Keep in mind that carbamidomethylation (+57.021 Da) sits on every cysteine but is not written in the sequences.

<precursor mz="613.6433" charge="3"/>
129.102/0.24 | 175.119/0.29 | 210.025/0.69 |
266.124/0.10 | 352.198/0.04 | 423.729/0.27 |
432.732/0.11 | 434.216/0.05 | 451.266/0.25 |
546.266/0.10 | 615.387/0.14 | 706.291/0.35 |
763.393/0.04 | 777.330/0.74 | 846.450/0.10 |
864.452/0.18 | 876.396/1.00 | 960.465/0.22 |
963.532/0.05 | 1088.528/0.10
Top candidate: ITHVPTNTVVACQNER [99%]
Mods: only the fixed ones; Calculated monoisotopic mass: 1837.9105 Da; Matched intensity: 69%; Bond coverage: 8 of 15; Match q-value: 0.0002; Protein: Peptide chain release factor 2 (prfB, A0A140FW22); Organism: Pseudomonas putida; Measured neutral mass: 1837.908 Da
Peak labels:
876.40  y7
777.33  y6
706.29  y5
175.12  y1
423.73  b8-H2O(2+)
451.27  b4
864.45  b8
432.73  b8(2+)
546.27  y4
846.45  b8-H2O
963.53  b9
352.20  b3

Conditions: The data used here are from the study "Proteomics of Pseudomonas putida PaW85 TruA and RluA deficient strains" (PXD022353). Origin (species): Pseudomonas putida KT2440. Proteolysis: trypsin. Run on LTQ Orbitrap XL.